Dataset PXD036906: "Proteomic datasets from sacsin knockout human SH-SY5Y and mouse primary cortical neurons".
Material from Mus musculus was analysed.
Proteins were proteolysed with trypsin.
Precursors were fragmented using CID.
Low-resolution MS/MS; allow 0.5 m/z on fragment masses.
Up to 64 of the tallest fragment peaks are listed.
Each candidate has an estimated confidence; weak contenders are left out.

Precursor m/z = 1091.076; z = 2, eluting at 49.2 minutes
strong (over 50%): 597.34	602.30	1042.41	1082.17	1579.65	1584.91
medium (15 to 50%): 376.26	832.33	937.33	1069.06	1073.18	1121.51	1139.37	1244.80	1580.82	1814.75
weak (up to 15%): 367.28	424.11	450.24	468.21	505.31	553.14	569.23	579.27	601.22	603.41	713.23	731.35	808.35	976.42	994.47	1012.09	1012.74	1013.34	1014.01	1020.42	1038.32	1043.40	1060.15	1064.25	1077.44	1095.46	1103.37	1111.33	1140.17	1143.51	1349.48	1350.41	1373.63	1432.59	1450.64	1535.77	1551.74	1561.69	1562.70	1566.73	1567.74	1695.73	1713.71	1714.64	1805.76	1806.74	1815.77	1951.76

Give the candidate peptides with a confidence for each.
1) [TMT6plex]-HTEPNETTPLTEPEK[TMT6plex] | 0.99

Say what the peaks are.
367.28 b1, 376.26 y1, 450.24 b2-H2O, 468.21 b2, 505.31 y2, 569.23 a3, 579.27 b3-H2O, 597.34 b3, 602.30 y3, 603.41 y3+i, 713.23 y4-H2O, 731.35 y4, 808.35 b5, 832.33 y5, 937.33 b6, 1020.42 b7-H2O, 1038.32 b7, 1042.41 y7, 1043.40 y7+i, 1082.17 p-H2O(2+), 1121.51 b8-H2O, 1139.37 b8, 1143.51 y8, 1244.80 y9, 1349.48 b10, 1350.41 b10+i, 1373.63 y10, 1432.59 b11-H2O, 1450.64 b11, 1551.74 a12, 1561.69 b12-H2O, 1566.73 y12-H2O, 1579.65 b12, 1580.82 b12+i, 1584.91 y12, 1695.73 y13-H2O, 1713.71 y13, 1714.64 y13+i, 1805.76 b14, 1806.74 b14+i, 1814.75 y14, 1815.77 y14+i

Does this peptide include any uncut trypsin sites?
Zero.

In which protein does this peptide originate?
Isoform 2 of Neural cell adhesion molecule 1 (Ncam1, P13595-2), residues 796 to 810.

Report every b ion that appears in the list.
b1, b2, b3, b5, b6, b7, b8, b10, b11, b12 and b14.

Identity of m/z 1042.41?
The signal at m/z 1042.41 corresponds to y7, namely the last 7 residues (PLTEPEK), charge 1+.